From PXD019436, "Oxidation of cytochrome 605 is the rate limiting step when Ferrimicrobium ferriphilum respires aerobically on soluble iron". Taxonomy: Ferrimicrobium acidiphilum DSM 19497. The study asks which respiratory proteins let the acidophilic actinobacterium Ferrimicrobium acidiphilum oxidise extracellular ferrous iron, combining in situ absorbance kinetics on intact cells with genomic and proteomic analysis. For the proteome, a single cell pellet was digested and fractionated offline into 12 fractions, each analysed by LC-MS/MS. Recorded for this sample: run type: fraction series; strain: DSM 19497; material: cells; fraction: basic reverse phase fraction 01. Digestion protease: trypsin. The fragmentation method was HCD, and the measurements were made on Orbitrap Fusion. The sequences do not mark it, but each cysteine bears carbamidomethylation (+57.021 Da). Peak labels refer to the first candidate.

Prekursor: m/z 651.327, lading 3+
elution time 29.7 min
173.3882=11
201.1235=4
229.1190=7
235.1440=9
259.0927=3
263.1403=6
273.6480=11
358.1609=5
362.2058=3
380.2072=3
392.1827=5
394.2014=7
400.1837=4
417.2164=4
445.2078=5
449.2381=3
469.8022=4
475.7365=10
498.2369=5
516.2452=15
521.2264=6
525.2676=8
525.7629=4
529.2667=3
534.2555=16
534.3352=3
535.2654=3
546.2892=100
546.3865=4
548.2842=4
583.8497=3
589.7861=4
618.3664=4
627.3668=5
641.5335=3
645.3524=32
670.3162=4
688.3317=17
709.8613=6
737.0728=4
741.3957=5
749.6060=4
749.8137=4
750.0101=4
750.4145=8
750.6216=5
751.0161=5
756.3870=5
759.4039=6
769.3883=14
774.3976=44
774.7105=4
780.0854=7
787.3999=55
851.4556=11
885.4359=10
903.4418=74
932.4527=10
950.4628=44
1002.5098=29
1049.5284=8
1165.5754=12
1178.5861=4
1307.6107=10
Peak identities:
m/z 362.21: y3 +SQK
m/z 449.24: y4 +S
m/z 546.29: y5 +P
m/z 273.65: y5++
m/z 645.35: y6 +V
m/z 774.40: y7 +E
m/z 903.44: y8 +E
m/z 1002.51: y9 +V
m/z 1165.58: y10 +Y
m/z 709.86: y13++ +PGV
m/z 534.26: b5
m/z 688.33: b7 +PG
m/z 787.40: b8 +V
m/z 950.46: b9 +Y
m/z 1049.53: b10 +V
m/z 1178.59: b11 +E
m/z 1307.61: b12 +E
m/z 529.27: y5-NH3
m/z 756.39: y7-H2O
m/z 885.44: y8-H2O
m/z 445.21: b4-H2O
m/z 516.25: b5-H2O
m/z 670.32: b7-H2O
m/z 769.39: b8-H2O
m/z 932.45: b9-H2O
m/z 759.40: a8
m/z 201.12: internal-VE-CO
m/z 229.12: internal-VE
m/z 235.14: internal-VY-CO
m/z 259.09: internal-EE
m/z 263.14: internal-VY
m/z 358.16: internal-VEE
m/z 392.18: internal-YVE
m/z 400.18: internal-PSSQ
m/z 417.22: internal-PGVY
m/z 521.23: internal-YVEE
Putative IDs:
1. PTYTAPGVYVEEVPSSQK (confident, 99%)
Molecular formula: C88H134N20O30 | Theoretical neutral mass: 1950.9575 Da | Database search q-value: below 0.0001 | Observed mass: 1950.959 Da | Stretches of unproven order: P1-A5, P6-G7, S16-K18